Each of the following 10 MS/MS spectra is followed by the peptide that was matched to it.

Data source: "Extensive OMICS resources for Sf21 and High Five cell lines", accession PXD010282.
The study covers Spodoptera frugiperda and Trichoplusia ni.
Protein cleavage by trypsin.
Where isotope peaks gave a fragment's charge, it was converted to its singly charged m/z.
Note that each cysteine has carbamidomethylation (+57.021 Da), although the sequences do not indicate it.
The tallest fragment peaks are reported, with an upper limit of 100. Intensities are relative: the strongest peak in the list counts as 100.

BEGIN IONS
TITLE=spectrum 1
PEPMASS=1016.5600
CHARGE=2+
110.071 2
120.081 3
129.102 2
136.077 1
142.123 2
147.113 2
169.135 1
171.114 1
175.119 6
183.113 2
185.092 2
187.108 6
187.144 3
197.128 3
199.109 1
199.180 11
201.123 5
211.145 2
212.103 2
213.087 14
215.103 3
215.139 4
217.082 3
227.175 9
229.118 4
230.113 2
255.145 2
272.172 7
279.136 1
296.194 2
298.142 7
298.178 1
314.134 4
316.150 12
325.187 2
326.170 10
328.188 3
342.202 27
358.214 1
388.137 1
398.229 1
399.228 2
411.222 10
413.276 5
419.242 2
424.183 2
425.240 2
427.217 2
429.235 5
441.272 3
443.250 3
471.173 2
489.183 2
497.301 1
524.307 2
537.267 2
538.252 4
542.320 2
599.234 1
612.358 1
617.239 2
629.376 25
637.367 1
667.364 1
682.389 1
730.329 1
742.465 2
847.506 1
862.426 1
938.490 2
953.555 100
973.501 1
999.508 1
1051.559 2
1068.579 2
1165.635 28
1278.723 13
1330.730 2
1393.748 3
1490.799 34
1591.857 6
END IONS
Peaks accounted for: y1 175.119, y2 272.172, y3 419.242, y5 629.376, y6 742.465, y8 953.555, y9 1068.579, y10 1165.635, y11 1278.723, y12 1393.748, y13 1490.799, y14 1591.857, b2 227.175, b3 342.202, b4 441.272, b5 542.320, y2-NH3 255.145, y9-NH3 1051.559, b5-H2O 524.307, a2 199.180, a4 413.276, int. TP-CO 171.114, int. VT-H2O 183.113, int. PD-CO 185.092, int. DV-CO 187.108, int. TP 199.109, int. VT 201.123, int. LP 211.145, int. PN 212.103, int. PD 213.087, int. DV 215.103, int. LD 229.118, int. DVT-H2O 298.142, int. VTP 298.178, int. TPD 314.134, int. DVT 316.150, int. PNI 325.187, int. PDL 326.170, int. LDV 328.188, int. PLF 358.214, int. PDPN 424.183, int. TPDL 427.217, int. LDVT 429.235, int. PDPNI 537.267, int. PDLPD 538.252, int. PNIPLF 682.389, imm F 120.081
First choice: ILDVTPDLPDPNIPLFPR
Reliability: 0.99
Modifications: none | Error: +0.7 ppm

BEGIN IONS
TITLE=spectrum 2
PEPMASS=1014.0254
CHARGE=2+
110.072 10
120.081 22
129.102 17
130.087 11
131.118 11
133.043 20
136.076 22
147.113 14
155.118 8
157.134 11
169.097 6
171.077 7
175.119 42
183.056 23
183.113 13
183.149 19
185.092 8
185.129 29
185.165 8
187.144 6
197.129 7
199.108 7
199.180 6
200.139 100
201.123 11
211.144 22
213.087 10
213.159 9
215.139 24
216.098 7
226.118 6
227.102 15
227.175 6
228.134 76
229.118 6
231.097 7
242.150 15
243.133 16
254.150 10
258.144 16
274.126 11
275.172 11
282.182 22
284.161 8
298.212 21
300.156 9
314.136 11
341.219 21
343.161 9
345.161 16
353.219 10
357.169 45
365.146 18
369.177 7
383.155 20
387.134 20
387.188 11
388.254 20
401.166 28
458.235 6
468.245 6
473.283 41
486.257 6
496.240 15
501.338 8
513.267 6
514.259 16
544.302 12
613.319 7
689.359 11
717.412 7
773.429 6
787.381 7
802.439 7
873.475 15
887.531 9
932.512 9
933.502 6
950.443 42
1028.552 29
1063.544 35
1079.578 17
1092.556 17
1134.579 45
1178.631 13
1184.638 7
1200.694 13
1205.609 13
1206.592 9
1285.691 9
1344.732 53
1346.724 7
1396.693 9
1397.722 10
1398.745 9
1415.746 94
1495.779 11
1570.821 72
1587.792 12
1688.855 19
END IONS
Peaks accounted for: y1 147.113, y2 275.172, y3 388.254, y4 501.338, y6 717.412, y8 932.512, y9 1079.578, y10 1178.631, y12 1396.693, y13 1495.779, b2 231.097, y1-H2O 129.102, y1-NH3 130.087, y2-NH3 258.144, b2-H2O 213.087, b3-H2O 314.136, b4-H2O 401.166, b6-H2O 613.319, imm F 120.081
First choice: ETTSIVSMVFSQSEILQK
Reliability: 0.90
Modifications: none | Error: +3.4 ppm

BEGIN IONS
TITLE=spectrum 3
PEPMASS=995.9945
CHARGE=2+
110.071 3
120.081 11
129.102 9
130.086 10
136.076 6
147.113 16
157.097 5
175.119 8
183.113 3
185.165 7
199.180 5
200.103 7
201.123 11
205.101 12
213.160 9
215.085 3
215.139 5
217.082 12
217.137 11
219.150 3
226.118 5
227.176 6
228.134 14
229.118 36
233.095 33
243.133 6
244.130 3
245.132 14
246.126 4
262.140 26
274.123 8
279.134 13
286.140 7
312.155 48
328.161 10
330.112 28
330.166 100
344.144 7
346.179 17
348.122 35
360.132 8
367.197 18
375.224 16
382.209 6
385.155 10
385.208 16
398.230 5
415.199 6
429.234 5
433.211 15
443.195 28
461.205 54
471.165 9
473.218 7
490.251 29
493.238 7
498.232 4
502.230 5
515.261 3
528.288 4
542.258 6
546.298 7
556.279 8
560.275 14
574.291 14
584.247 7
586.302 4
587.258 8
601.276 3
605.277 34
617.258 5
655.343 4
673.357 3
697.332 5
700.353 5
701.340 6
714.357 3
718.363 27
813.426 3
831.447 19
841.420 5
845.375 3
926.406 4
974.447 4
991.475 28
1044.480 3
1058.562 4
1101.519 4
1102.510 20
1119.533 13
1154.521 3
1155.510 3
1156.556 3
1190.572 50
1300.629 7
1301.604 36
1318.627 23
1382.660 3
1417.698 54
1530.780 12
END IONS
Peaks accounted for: y1 147.113, y2 262.140, y3 375.224, y4 490.251, y5 605.277, y6 718.363, y7 831.447, y8 991.475, y9 1119.533, y9^2 560.275, y10 1190.572, y11 1318.627, y12 1417.698, y13 1530.780, b2 229.118, b3 330.166, b4 461.205, b5 574.291, b6 673.357, y1-H2O 129.102, y1-NH3 130.086, y2-H2O 244.130, y6-H2O 700.353, y6-NH3 701.340, y8-NH3 974.447, y9-H2O 1101.519, y9-NH3 1102.510, y11-H2O 1300.629, y11-NH3 1301.604, b3-H2O 312.155, b4-H2O 443.195, b5-H2O 556.279, b6-H2O 655.343, a2 201.123, a4 433.211, a5 546.298, int. IV-CO 185.165, int. LL-CO 199.180, int. QA 200.103, int. TM-CO 205.101, int. IV 213.160, int. TM-H2O 215.085, int. DT 217.082, int. MI-CO 217.137, int. LL 227.176, int. VQ 228.134, int. TM 233.095, int. MI 245.132, int. CL-CO 246.126, int. CL 274.123, int. QAQ 328.161, int. DTM-H2O 330.112, int. LDD 344.144, int. TMI 346.179, int. DTM 348.122, int. AQC 360.132, int. AQCL 473.218, int. CLLD 502.230, int. QCLL 515.261
First choice: IDTMIVQAQCLLDDLDK
Reliability: 0.99
Modifications: only the fixed ones | Error: -0.3 ppm

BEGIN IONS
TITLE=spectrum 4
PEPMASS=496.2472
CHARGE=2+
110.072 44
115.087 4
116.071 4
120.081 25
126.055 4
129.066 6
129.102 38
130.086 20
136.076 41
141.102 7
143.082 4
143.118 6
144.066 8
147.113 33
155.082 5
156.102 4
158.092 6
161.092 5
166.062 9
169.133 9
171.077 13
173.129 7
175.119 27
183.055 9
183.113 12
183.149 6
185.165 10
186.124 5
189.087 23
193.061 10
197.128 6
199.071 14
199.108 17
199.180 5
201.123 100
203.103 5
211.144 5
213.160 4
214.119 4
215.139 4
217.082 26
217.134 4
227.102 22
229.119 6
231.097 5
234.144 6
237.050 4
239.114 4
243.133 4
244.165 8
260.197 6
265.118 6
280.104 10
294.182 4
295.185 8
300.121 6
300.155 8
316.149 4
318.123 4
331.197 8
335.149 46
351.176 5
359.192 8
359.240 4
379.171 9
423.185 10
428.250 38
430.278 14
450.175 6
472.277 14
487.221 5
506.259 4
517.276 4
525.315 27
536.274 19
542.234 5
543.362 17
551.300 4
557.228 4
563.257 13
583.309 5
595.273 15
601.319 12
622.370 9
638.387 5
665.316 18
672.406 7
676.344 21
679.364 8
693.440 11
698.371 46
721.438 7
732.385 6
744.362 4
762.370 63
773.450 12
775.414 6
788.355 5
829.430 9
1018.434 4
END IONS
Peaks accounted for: y1 175.119, y2 335.149, y3 450.175, y4 563.257, y5 676.344, y6 775.414, b2 217.082, b3 316.149, y1-NH3 158.092, y2-NH3 318.123, b2-H2O 199.071, a2 189.087
First choice: DTVLIDCR
Reliability: 0.99
Modifications: only the fixed ones | Error: -0.6 ppm

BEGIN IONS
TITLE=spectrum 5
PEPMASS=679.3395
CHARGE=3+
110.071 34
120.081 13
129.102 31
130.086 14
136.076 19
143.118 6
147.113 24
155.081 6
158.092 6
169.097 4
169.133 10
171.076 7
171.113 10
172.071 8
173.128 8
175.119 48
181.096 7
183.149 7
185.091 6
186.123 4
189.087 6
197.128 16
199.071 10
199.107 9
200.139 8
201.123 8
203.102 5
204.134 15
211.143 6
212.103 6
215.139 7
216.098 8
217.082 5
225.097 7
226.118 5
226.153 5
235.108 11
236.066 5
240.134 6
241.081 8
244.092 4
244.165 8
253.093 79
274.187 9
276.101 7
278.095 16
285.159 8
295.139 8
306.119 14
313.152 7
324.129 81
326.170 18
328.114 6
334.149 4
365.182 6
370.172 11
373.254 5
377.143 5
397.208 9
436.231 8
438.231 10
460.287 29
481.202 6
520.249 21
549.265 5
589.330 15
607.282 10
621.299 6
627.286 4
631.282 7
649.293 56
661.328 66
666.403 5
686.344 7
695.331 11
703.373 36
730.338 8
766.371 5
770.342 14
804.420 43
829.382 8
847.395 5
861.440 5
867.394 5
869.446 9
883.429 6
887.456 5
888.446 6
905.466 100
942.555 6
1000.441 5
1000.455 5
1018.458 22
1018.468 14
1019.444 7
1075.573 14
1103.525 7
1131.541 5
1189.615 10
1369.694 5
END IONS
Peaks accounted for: y1 175.119, y2 274.187, y3 373.254, y4 460.287, y5 589.330, y6 703.373, y7 804.420, y8 905.466, y10 1075.573, y11 1189.615, b2 253.093, b3 324.129, b5 520.249, b6 649.293, b8 847.395, b10 1018.458, b11 1131.541, y1-NH3 158.092, y6-NH3 686.344, y8-H2O 887.456, y8-NH3 888.446, y13-H2O 1369.694, b3-H2O 306.119, b6-H2O 631.282, b8-H2O 829.382, b10-H2O 1000.455, a2 225.097, a6 621.299, int. GL-CO 143.118, int. AP 169.097, int. PV-CO 169.133, int. GL 171.113, int. NG 172.071, int. PT-H2O 181.096, int. TT-H2O 185.091, int. ES-CO 189.087, int. PV 197.128, int. ES-H2O 199.071, int. PT 199.107, int. TT 203.102, int. LT 215.139, int. TN 216.098, int. ES 217.082, int. NE 244.092, int. PTN-H2O 295.139, int. PTN 313.152, int. PVE 326.170, int. PTNG 370.172, int. APVE 397.208, imm H 110.071
First choice: DHAPVEPTNGLTTNESVVR
Reliability: 0.99
Modifications: none | Error: -0.2 ppm

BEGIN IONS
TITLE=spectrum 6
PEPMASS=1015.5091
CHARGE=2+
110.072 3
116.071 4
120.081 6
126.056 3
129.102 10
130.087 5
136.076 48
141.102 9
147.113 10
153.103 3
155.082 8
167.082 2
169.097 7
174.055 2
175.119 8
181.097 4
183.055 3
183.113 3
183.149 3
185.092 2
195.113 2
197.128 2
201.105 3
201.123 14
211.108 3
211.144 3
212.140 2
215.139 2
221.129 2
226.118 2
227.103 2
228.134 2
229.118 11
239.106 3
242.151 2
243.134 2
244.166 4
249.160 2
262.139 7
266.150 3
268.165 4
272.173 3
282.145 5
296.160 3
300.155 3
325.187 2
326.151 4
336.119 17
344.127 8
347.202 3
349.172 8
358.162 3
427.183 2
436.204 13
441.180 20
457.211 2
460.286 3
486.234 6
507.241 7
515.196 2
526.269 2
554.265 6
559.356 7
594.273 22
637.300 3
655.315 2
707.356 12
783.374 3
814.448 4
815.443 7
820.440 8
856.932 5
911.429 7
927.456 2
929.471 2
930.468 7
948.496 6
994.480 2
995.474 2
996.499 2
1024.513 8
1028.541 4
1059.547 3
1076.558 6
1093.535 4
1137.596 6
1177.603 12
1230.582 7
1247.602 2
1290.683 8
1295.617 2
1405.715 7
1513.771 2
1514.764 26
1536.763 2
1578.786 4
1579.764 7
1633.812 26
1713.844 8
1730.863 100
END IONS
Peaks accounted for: y1 147.113, y2 262.139, y3 349.172, y4 436.204, y5 507.241, y6 594.273, y7 707.356, y8 820.440, y9 948.496, y10 1076.558, y11 1177.603, y12 1290.683, y13 1405.715, y14 1536.763, y15 1633.812, y16 1730.863, b2 229.118, b3 300.155, y1-H2O 129.102, y1-NH3 130.087, y16-NH3 1713.844, y16-H2O^2 856.932, b2-H2O 211.108, b3-H2O 282.145, a2 201.123, int. AP-CO 141.102, int. AP 169.097, int. PP 195.113, int. LT-H2O 197.128, int. LT 215.139, int. QL 242.151, int. APP 266.150, int. VAP 268.165, int. PPM 326.151, int. PMD 344.127, int. PPMD 441.180, int. PMDL 457.211, int. PPMDL 554.265, int. PPMDLT 655.315
First choice: EVAPPMDLTQQLLSASSDK
Reliability: 0.99
Modifications: none | Error: -0.1 ppm

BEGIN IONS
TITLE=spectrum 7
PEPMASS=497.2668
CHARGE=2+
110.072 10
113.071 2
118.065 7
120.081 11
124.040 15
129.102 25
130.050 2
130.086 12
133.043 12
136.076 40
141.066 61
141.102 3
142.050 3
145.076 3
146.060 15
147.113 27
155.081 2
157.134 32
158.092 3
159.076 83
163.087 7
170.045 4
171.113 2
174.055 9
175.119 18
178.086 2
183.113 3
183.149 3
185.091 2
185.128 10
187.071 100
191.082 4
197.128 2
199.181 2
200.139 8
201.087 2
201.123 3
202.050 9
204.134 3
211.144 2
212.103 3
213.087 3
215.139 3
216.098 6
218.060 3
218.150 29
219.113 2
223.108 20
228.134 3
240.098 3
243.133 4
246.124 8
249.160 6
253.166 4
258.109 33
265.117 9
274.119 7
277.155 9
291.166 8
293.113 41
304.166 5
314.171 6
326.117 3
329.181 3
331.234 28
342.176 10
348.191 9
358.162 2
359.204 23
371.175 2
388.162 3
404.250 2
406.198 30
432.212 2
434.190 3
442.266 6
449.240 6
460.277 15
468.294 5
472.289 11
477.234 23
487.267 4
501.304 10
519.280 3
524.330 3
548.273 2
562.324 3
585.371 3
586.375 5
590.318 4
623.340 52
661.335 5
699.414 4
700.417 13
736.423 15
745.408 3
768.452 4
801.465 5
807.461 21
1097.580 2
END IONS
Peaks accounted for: y1 147.113, y2 218.150, y3 331.234, y4 460.277, y5 623.340, y6 736.423, y7 807.461, b2 187.071, b3 258.109, y1-H2O 129.102, y1-NH3 130.086, y2-H2O 200.139, y2-NH3 201.123, y4-H2O 442.266, b3-H2O 240.098, a2 159.076, int. AI-CO 157.134, int. AI 185.128, int. EA 201.087, int. EL-CO 215.139, int. EL 243.133, int. IY-CO 249.160, int. YE-CO 265.117, int. IY 277.155, int. YE 293.113, int. EAI 314.171, int. AIY 348.191, int. IYE 406.198, int. EAIY 477.234, int. IYEL 519.280, imm Y 136.076
First choice: GEAIYELAK
Reliability: 0.99
Modifications: none | Error: +1.2 ppm

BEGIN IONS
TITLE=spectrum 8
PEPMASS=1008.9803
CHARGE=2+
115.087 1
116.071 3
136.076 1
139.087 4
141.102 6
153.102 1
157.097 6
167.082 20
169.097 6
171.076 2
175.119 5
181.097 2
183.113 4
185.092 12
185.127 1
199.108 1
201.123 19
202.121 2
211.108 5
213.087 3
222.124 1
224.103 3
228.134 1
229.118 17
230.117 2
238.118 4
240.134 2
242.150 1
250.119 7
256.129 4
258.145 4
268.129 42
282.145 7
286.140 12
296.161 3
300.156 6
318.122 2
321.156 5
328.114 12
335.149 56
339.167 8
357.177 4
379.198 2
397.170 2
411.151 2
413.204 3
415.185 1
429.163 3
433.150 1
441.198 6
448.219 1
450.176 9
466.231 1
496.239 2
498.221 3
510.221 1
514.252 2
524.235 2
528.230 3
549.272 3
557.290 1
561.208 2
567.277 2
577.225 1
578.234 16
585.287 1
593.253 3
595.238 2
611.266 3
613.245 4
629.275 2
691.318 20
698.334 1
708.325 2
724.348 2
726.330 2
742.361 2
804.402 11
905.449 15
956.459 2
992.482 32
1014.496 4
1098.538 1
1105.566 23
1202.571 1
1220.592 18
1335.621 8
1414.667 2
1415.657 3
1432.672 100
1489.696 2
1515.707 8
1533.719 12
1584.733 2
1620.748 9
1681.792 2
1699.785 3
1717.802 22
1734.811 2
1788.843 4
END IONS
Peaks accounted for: y1 175.119, y2 335.149, y3 450.176, y4 578.234, y5 691.318, y6 804.402, y7 905.449, y8 992.482, y9 1105.566, y10 1220.592, y11 1335.621, y12 1432.672, y13 1533.719, y14 1620.748, y15 1717.802, y16 1788.843, b2 229.118, b3 300.156, b6 585.287, y2-NH3 318.122, y3-NH3 433.150, y4-NH3 561.208, y10-H2O 1202.571, y12-H2O 1414.667, y12-NH3 1415.657, y12-NH3^2 708.325, y13-H2O 1515.707, y15-H2O 1699.785, b2-H2O 211.108, b3-H2O 282.145, b4-H2O 379.198, b5-H2O 466.231, b6-H2O 567.277, a2 201.123, a6 557.290, int. AP-CO 141.102, int. PS-CO 157.097, int. PS-H2O 167.082, int. AP 169.097, int. TP-H2O 181.097, int. PS 185.092, int. TP 199.108, int. PD 213.087, int. APS-H2O 238.118, int. LQ 242.150, int. APS 256.129, int. PST-H2O 268.129, int. PST 286.140, int. PDD 328.114, int. LQD 357.177, int. TPDD 429.163, int. PDDL 441.198, int. PSTPD 498.221, int. PDDLS 528.230, int. PSTPDD 613.245, int. PDDLST 629.275
First choice: EVAPSTPDDLSTLLQDCR
Reliability: 0.99
Modifications: only the fixed ones | Error: -0.5 ppm

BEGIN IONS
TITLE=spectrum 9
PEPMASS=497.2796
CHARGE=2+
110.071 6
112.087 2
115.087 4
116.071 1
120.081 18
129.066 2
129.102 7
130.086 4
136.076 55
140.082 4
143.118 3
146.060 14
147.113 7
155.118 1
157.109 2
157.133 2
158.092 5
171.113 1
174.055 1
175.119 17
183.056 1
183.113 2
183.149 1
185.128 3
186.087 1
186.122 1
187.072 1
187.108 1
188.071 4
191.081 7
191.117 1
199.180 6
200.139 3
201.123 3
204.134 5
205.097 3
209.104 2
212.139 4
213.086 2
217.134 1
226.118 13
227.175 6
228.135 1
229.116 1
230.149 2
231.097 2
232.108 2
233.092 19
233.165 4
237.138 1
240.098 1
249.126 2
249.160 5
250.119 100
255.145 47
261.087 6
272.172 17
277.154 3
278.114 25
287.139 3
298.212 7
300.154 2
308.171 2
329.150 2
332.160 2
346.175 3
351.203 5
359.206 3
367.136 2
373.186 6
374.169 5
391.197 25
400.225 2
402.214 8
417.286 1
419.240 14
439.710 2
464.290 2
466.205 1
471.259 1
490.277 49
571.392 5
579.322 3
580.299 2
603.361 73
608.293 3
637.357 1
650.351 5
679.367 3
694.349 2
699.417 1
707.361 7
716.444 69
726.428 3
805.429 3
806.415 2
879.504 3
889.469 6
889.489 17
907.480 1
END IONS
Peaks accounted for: y1 175.119, y2 272.172, y3 419.240, y4 490.277, y5 603.361, y6 716.444, y7 879.504, b2 278.114, b3 391.197, y1-H2O 157.109, y1-NH3 158.092, y2-NH3 255.145, y3-NH3 402.214, y6-NH3 699.417, b2-NH3 261.087, b3-H2O 373.186, b3-NH3 374.169, a2 250.119, int. LA-CO 157.133, int. LA 185.128, int. LL-CO 199.180, int. LL 227.175, int. YL-CO 249.160, int. YL 277.154, int. LLA 298.212, imm R-NH3 112.087, imm F 120.081, imm Y 136.076
First choice: NYLLAFPR
Reliability: 0.99
Modifications: none | Error: +0.3 ppm

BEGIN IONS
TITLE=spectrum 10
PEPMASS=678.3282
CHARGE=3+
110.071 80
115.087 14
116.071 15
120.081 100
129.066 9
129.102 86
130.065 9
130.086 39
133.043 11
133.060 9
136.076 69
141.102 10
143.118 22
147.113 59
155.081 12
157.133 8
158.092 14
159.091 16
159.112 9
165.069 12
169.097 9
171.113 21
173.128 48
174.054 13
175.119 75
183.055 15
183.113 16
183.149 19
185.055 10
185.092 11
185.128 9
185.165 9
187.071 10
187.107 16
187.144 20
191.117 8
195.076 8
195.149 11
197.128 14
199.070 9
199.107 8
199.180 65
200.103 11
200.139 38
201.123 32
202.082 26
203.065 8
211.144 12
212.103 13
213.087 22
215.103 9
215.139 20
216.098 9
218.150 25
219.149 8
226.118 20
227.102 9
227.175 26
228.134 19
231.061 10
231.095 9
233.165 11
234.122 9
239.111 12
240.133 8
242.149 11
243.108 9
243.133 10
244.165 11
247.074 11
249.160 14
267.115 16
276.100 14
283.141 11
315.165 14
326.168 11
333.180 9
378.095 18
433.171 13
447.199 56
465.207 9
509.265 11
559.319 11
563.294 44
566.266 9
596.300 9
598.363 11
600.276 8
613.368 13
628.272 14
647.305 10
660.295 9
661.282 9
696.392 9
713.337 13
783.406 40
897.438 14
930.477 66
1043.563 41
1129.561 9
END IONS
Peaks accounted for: y1 147.113, y2 218.150, y3^2 159.112, y5 559.319, y7 783.406, y8 930.477, y9 1043.563, b2 231.061, b3 378.095, y1-H2O 129.102, y1-NH3 130.086, y2-H2O 200.139, y2-NH3 201.123, a2 203.065, int. SNI 315.165, imm H 110.071, imm F 120.081
First choice: DDM(ox)QAVSNIIFSHNQVAK
Reliability: 0.99
Modifications: oxidation on M3 | Error: -2.8 ppm